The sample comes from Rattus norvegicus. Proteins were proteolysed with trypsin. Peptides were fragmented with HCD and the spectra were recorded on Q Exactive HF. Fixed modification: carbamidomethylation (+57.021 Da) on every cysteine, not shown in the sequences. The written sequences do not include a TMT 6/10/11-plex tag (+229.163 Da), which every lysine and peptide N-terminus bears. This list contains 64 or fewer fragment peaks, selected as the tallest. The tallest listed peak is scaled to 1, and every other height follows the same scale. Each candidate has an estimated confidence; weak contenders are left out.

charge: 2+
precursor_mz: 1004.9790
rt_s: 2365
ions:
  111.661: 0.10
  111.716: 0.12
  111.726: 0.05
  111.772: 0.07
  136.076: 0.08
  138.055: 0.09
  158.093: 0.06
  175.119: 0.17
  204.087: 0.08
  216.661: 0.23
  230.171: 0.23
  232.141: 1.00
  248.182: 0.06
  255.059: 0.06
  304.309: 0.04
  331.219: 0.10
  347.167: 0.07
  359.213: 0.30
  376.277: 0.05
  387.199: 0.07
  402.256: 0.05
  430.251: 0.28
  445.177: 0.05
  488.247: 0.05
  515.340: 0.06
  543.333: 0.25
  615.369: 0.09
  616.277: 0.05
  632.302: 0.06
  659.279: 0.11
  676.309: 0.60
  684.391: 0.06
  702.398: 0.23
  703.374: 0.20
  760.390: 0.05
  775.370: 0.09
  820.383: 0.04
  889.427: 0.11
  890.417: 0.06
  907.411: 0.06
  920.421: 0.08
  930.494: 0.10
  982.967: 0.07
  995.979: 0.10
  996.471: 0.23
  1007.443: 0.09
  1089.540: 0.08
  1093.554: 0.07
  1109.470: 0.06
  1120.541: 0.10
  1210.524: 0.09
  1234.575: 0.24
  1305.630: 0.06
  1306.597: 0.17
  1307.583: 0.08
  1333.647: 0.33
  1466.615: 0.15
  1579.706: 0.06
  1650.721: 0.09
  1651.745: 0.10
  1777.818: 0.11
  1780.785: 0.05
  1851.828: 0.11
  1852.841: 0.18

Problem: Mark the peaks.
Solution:
- 175.119: y1 +R
- 232.141: y2 +G
- 347.167: y3 +D
- 676.309: y6 +PTM
- 775.370: y7 +V
- 889.427: y8 +N
- 1089.540: y10 +SI
- 1306.597: y12 +GC
- 1466.615: y13 +C
- 1579.706: y14 +L
- 1650.721: y15 +A
- 359.213: b1 +E
- 430.251: b2 +A
- 543.333: b3 +L
- 703.374: b4 +C
- 760.390: b5 +G
- 920.421: b6 +C
- 1007.443: b7 +S
- 1120.541: b8 +I
- 1234.575: b9 +N
- 1333.647: b10 +V
- 1777.818: b14
- 158.093: y1-NH3
- 659.279: y6-NH3
- 616.277: y11-H2O^2
- 331.219: a1
- 402.256: a2
- 515.340: a3
- 995.979: parent-H2O^2
- 996.471: parent-NH3^2
- 445.177: int(PTMD)
- 230.171: tag ion

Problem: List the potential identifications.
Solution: {"EALCGCSINVPTMDGR": "99%"}